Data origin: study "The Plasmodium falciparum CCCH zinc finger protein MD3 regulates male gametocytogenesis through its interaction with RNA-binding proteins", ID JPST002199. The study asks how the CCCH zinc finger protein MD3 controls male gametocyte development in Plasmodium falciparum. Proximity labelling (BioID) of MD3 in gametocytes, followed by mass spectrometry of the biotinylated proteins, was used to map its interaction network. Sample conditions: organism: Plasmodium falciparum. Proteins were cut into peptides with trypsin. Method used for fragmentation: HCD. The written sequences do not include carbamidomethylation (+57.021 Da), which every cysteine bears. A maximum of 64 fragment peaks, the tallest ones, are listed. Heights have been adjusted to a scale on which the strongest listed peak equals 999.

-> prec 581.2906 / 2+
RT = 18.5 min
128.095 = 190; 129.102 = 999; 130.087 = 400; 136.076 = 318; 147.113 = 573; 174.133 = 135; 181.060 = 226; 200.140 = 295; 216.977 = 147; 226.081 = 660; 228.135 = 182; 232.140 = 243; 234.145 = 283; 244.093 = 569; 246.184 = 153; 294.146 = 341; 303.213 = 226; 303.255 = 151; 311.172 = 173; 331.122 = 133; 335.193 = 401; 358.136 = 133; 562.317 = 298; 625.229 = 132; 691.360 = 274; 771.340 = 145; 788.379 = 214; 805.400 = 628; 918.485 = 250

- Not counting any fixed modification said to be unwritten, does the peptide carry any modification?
  No, none.

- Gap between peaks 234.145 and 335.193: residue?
  With a residue mass of 101.048, threonine (T) matches the gap of 101.048.

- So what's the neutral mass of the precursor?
  By the relation M = (m/z − 1.00728) × 2, M is 1160.567 Da.

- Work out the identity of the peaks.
  129.10 is y1-H2O, 130.09 is y1-NH3, 147.11 is y1, 200.14 is int(NI-CO), 226.08 is b2-H2O, 228.14 is int(NI), 234.15 is y2, 244.09 is b2, 335.19 is y3, 358.14 is int(NEN), 562.32 is y5, 691.36 is y6, 788.38 is y7-NH3, 805.40 is y7, 918.49 is y8

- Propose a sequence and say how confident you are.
  ENINENITSK (99%)